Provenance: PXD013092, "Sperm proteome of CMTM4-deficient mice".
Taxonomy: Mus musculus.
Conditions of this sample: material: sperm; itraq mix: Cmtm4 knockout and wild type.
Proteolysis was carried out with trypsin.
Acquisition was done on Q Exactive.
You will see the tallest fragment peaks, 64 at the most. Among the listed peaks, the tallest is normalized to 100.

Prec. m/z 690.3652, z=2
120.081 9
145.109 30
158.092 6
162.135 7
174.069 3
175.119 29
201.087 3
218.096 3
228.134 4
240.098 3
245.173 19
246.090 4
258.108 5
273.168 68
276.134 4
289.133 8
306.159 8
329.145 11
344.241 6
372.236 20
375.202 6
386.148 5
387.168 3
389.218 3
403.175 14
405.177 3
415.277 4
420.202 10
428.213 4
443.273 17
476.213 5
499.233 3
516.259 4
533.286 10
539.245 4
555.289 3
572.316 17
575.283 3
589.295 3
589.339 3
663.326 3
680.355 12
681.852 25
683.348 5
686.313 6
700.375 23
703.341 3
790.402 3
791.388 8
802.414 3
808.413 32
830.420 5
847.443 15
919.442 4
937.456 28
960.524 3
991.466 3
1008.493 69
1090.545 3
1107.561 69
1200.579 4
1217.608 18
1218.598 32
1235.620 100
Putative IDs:
#1 [+144.1021]-QVAEQFLNMR (very strong)
Modified residues: an iTRAQ 4-plex tag on the N-terminus; Molecular formula: C57[13C]3H98N17[15N]O17S; Calculated mass: 1378.7149 Da; Precursor error: +0.7 ppm; Share of listed intensity explained: 76%; Protein: Cytochrome b-c1 complex subunit 2, mitochondrial (Uqcrc2, Q9DB77); Protein positions: 232-241
Assigned peaks: immonium F at 120.081 | intact tag at 145.109 | y1-NH3+ at 158.092 | y1+ at 175.119 | internal-AE at 201.087 | internal-NM-CO at 218.096 | internal-LN at 228.134 | internal-EQ-H2O at 240.098 | a1+ at 245.173 | internal-NM at 246.090 | internal-EQ at 258.108 | b1+ at 273.168 | internal-QF at 276.134 | y2-NH3+ at 289.133 | y2+ at 306.159 | internal-AEQ at 329.145 | a2+ at 344.241 | b2+ at 372.236 | internal-FLN at 375.202 | internal-EQF-H2O at 387.168 | internal-QFL at 389.218 | y3-NH3+ at 403.175 | internal-EQF at 405.177 | a3+ at 415.277 | y3+ at 420.202 | internal-VAEQ at 428.213 | b3+ at 443.273 | internal-AEQF at 476.213 | y4-NH3+ at 516.259 | y4+ at 533.286 | b4-NH3+ at 555.289 | b4+ at 572.316 | y5-NH3+ at 663.326 | y5+ at 680.355 | prec-NH3++ at 681.852 | b5-NH3+ at 683.348 | b5+ at 700.375 | y6-NH3+ at 791.388 | y6+ at 808.413 | b6-NH3+ at 830.420 | b6+ at 847.443 | y7-H2O+ at 919.442 | y7+ at 937.456 | b7+ at 960.524 | y8-NH3+ at 991.466 | y8+ at 1008.493 | y9+ at 1107.561